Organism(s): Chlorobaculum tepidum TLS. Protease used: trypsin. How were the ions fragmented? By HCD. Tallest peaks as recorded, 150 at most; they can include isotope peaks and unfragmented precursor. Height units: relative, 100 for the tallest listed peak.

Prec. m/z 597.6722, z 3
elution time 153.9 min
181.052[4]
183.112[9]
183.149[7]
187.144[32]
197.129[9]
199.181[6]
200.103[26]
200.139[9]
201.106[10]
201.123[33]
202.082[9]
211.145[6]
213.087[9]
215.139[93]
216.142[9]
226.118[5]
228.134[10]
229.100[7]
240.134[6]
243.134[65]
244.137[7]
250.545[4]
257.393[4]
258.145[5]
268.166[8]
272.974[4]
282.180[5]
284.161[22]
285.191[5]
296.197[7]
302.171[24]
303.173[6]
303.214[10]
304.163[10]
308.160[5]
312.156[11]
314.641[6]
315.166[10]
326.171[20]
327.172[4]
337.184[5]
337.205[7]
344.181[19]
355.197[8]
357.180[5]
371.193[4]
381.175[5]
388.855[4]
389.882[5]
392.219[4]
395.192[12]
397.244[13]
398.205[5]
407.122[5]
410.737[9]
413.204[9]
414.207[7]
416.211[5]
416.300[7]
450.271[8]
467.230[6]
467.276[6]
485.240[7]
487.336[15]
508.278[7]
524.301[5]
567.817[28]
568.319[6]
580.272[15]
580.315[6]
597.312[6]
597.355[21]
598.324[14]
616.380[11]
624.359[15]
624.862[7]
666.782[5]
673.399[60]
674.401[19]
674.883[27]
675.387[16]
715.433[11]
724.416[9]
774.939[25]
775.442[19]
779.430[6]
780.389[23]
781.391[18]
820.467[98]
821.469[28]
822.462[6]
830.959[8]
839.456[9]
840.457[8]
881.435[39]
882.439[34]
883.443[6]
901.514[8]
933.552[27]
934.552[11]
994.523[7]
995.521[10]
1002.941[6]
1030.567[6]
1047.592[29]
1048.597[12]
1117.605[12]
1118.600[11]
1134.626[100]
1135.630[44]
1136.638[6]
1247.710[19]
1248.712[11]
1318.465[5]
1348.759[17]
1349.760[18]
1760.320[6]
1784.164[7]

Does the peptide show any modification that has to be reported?
No modification to report.

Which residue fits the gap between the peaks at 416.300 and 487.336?
The peaks are 71.036 apart, matching alanine (A) with residue mass 71.037.

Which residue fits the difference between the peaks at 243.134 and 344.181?
With a residue mass of 101.048, threonine (T) matches the gap of 101.047.

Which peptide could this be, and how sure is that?
IETVTISNLFGEAIKR (prob. 0.99)

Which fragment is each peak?
1134.63 = y(10), 820.47 = y(7), 215.14 = a(2), 243.13 = b(2), 673.40 = y(6), 1135.63 = y(10) 13C, 201.12 = int TV, 1047.59 = y(9), 567.82 = y(10)^2, 821.47 = y(7) 13C, 674.88 = y(12)^2, 933.55 = y(8), 774.94 = y(14)^2, 302.17 = int TVT, 284.16 = int TVT-H2O, 326.17 = b(3)-H2O, 674.40 = y(6) 13C, 1247.71 = y(11), 775.44 = y(14)^2 13C, 344.18 = b(3), 1349.76 = y(12) 13C, 1348.76 = y(12), 675.39 = y(12)^2 13C, 624.36 = y(11)^2, 487.34 = y(4), 1048.60 = y(9) 13C, 1117.61 = y(10)-NH3, 934.55 = y(8) 13C, 1118.60 = y(10)-NH3 13C, 616.38 = y(5), 1248.71 = y(11) 13C, 303.21 = y(2), 228.13 = int NL, 315.17 = int ISN, 216.14 = a(2) 13C, 200.14 = y(3)-NH3^2, 839.46 = y(15)^2, 410.74 = y(7)^2, 183.11 = int TV-H2O, 202.08 = int SN, 724.42 = y(13)^2, 244.14 = b(2) 13C, 624.86 = y(11)^2 13C, 337.21 = y(6)^2, 416.30 = y(3), 568.32 = y(10)^2 13C, 1136.64 = y(10) 13C2, 467.28 = y(8)^2, 303.17 = int TVT 13C, 1030.57 = y(9)-NH3, 524.30 = y(9)^2, 416.21 = int TISN, 371.19 = int GEAI, 327.17 = b(3)-H2O 13C

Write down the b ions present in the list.
b2 and b3.

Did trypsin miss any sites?
The missed-cleavage count is 1, with no cut after K15.

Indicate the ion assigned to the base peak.
The peak at m/z 1134.626 is assigned to y(10), which represents the last 10 residues (SNLFGEAIKR), charge 1+.